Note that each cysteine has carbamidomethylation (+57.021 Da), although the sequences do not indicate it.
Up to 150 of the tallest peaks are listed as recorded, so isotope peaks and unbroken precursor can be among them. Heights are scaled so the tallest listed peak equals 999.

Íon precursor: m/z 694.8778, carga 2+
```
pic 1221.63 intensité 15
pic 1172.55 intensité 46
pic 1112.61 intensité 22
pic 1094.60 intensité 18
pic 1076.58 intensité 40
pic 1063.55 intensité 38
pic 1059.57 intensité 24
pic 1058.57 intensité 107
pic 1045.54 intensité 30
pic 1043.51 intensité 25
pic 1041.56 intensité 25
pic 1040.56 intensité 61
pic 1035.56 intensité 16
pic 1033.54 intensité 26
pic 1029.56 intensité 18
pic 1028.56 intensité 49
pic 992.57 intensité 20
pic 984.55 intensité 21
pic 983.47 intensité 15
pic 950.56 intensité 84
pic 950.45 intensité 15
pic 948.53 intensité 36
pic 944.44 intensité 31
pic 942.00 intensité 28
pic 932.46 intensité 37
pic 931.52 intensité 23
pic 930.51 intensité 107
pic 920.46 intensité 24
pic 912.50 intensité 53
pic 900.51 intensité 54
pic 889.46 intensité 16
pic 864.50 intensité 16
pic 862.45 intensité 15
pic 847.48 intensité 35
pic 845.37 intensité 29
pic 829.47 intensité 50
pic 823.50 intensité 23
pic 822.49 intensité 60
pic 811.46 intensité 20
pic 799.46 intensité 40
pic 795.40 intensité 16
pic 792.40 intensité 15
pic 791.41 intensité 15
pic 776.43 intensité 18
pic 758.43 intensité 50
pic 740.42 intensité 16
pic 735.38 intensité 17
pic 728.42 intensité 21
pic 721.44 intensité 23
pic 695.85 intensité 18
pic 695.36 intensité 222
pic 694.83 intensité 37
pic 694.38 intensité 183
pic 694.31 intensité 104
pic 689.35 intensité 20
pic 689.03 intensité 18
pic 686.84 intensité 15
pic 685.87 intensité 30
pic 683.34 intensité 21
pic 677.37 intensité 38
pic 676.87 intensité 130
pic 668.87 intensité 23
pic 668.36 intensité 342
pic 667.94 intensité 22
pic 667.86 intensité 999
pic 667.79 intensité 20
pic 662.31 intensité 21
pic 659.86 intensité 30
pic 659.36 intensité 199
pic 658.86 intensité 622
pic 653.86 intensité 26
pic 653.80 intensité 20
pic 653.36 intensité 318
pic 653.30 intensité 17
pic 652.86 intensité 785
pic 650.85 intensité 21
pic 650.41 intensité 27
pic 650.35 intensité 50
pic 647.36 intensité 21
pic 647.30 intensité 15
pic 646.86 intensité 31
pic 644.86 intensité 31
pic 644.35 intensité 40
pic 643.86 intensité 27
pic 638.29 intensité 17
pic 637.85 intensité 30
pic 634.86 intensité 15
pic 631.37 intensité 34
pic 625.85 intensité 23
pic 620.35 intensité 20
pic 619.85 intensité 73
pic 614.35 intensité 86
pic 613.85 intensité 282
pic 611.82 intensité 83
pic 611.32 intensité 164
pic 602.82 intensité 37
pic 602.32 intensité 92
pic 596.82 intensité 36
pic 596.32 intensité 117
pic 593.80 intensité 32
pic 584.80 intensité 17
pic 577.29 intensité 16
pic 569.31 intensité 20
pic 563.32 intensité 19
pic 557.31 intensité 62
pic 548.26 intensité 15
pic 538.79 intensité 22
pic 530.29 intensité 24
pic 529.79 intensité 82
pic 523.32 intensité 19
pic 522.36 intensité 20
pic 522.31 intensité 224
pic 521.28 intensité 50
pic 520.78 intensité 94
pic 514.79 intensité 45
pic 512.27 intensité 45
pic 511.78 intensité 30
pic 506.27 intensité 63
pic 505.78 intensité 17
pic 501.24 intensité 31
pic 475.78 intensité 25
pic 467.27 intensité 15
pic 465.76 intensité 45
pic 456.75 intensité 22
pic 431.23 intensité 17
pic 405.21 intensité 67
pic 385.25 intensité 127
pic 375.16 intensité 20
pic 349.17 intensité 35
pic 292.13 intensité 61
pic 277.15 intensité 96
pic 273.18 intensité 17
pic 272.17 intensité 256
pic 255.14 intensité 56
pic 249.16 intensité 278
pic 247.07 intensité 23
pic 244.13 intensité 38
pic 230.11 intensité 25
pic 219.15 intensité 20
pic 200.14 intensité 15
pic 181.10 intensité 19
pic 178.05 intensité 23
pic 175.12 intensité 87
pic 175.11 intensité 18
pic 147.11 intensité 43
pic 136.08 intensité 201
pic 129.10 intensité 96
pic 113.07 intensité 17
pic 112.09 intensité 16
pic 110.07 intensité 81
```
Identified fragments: none
Suggested sequence: unidentified

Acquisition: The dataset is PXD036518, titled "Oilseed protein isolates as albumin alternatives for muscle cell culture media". Experimental condition: organism: Brassica napus; material: rapeseed protein isolate; extract: alkaline extraction, acid precipitation, soluble at pH 7.2, ultrafiltration 3 kDa. The protease here was trypsin. Peptides were fragmented with HCD and the spectra were recorded on Orbitrap Exploris 480.